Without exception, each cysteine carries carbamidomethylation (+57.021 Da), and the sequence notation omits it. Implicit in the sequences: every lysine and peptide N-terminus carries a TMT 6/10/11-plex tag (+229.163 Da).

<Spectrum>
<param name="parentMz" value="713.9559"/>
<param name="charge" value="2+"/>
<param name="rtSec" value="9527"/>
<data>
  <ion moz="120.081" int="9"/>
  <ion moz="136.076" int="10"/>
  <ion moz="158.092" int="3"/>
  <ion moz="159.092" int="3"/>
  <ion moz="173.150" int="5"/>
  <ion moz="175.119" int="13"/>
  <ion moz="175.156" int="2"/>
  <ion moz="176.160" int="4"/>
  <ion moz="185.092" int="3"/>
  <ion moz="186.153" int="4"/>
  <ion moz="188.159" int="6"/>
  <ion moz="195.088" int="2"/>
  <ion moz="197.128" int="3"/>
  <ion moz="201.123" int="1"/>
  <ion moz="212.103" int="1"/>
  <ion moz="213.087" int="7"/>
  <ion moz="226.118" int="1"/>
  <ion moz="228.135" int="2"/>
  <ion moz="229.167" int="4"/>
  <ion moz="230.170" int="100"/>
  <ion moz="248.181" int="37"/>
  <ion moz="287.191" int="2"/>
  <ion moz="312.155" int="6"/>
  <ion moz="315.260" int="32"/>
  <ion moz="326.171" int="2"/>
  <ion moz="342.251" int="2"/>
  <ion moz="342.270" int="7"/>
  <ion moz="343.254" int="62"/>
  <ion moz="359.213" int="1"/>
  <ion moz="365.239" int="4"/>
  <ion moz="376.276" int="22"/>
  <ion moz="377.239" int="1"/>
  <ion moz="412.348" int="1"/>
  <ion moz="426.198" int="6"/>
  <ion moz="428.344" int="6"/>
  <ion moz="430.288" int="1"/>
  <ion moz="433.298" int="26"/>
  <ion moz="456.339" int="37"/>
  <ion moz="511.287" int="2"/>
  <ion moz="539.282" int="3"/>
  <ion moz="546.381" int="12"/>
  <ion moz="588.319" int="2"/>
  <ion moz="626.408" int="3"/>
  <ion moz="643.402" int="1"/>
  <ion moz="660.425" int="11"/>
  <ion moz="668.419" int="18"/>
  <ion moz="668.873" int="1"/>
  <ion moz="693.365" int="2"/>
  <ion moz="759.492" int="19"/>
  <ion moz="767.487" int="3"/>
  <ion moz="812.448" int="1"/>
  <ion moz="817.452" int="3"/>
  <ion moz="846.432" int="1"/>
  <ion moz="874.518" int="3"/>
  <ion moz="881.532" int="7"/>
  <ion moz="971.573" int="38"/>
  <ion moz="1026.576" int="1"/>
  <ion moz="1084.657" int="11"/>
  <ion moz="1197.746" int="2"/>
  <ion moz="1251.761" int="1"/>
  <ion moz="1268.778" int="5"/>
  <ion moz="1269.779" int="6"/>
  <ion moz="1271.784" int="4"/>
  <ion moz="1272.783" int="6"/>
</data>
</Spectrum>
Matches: {"ILPDVNLGK": "99%"}
Modifications: only the fixed ones; Calculated monoisotopic mass: 1425.8961 Da; Matched intensity: 72%; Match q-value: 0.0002; Source protein: Sorting nexin-14 (SNX14, Q9Y5W7); Location: 696-704
What each peak is: 185.092: PD-CO internal; 213.087: PD internal; 228.135: NL internal; 230.170: whole tag; 312.155: PDV internal; 315.260: a1; 326.171: LPD internal; 343.254: b1; 376.276: y1; 426.198: PDVN internal; 428.344: a2; 433.298: y2; 456.339: b2; 539.282: PDVNL internal; 546.381: y3; 643.402: y4-NH3; 660.425: y4; 668.419: b4; 759.492: y5; 767.487: b5; 874.518: y6; 881.532: b6; 971.573: y7; 1084.657: y8

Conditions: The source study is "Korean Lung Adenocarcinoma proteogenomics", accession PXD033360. The specimen is from Homo sapiens. Conditions of this sample: material: lung tissue; clinical group: never-smoker lung adenocarcinoma without EGFR or ALK alteration; extract: tryptic peptides, high-pH reversed-phase fraction, global proteome; fraction: 19. Protein cleavage by trypsin. Instrument = Q Exactive; fragmentation = HCD.